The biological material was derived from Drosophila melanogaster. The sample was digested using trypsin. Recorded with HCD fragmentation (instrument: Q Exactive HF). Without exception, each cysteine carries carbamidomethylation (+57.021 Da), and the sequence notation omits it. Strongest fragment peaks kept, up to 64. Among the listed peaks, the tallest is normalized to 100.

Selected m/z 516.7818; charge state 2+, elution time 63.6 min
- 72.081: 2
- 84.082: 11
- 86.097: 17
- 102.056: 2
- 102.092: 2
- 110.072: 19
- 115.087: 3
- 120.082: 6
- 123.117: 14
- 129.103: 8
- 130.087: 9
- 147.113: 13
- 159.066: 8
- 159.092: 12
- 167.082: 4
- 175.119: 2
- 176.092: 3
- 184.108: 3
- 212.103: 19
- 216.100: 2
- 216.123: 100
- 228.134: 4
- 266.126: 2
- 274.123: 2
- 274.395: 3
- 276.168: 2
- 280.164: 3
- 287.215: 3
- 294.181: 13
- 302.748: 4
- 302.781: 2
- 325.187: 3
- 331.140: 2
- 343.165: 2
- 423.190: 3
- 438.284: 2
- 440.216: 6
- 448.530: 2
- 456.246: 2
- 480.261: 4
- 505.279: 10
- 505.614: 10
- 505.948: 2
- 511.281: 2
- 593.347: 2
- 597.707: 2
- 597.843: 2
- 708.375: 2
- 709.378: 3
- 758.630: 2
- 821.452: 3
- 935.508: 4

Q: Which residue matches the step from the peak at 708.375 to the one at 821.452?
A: Measured gap 113.077 versus residue mass 113.084: a match to leucine or isoleucine (L/I).

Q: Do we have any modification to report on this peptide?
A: Nope.

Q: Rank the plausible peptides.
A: PNLDLWFK - 0.99

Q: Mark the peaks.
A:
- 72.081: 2 none
- 84.082: 11 imm K-NH3
- 86.097: 17 imm L/I
- 102.056: 2 none
- 102.092: 2 none
- 110.072: 19 none
- 115.087: 3 none
- 120.082: 6 imm F
- 123.117: 14 none
- 129.103: 8 y1-H2O
- 130.087: 9 y1-NH3
- 147.113: 13 y1
- 159.066: 8 none
- 159.092: 12 imm W
- 167.082: 4 none
- 175.119: 2 none
- 176.092: 3 none
- 184.108: 3 a2
- 212.103: 19 b2
- 216.100: 2 none
- 216.123: 100 none
- 228.134: 4 none
- 266.126: 2 none
- 274.123: 2 none
- 274.395: 3 none
- 276.168: 2 none
- 280.164: 3 none
- 287.215: 3 none
- 294.181: 13 y2
- 302.748: 4 none
- 302.781: 2 none
- 325.187: 3 b3
- 331.140: 2 none
- 343.165: 2 none
- 423.190: 3 b4-NH3
- 438.284: 2 none
- 440.216: 6 b4
- 448.530: 2 none
- 456.246: 2 internal NLDL
- 480.261: 4 y3
- 505.279: 10 none
- 505.614: 10 none
- 505.948: 2 none
- 511.281: 2 none
- 593.347: 2 y4
- 597.707: 2 none
- 597.843: 2 none
- 708.375: 2 y5
- 709.378: 3 none
- 758.630: 2 none
- 821.452: 3 y6
- 935.508: 4 y7

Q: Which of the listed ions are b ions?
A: b2, b3 and b4.

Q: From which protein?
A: Nuclear protein MDM1 (Dmel\CG17816, A8JQV3), residues 342 to 349.

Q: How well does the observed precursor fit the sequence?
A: Computed m/z 516.7793, giving +4.9 ppm error.